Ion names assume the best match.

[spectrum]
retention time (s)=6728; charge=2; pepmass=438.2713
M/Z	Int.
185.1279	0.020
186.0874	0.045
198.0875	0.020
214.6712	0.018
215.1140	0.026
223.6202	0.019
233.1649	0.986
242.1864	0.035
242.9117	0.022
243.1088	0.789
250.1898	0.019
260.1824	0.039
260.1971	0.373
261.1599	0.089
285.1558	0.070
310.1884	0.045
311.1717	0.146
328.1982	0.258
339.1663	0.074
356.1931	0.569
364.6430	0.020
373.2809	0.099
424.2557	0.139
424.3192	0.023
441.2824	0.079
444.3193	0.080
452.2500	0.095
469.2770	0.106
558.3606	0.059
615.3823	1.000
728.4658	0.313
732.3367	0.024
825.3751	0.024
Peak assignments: 260.1971 [y2 +LK], 373.2809 [y3 +I], 444.3193 [y4 +A], 558.3606 [y5 +N], 615.3823 [y6 +G], 728.4658 [y7 +L], 261.1599 [b2 +FL], 242.1864 [y2-H2O], 233.1649 [a2], 185.1279 [int. AI], 186.0874 [int. NA], 243.1088 [int. GNA], 285.1558 [int. LGN], 356.1931 [int. LGNA]
Peptide: FLGNAILK [very high]
Formula: C42H70N10O10
Monoisotopic mass: 874.5276 Da
From protein: Pentapeptide repeat family protein (CT2067, Q8KAT8)
Taxon: Chlorobaculum tepidum
Observed mass: 874.528 Da

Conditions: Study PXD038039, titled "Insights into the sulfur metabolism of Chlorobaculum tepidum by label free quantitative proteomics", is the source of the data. Source organism: Chlorobaculum tepidum TLS. Recorded for this sample: material: whole cell lysate; time: 40 hours post incubation. enzyme=trypsin. Spectra were acquired by HCD fragmentation.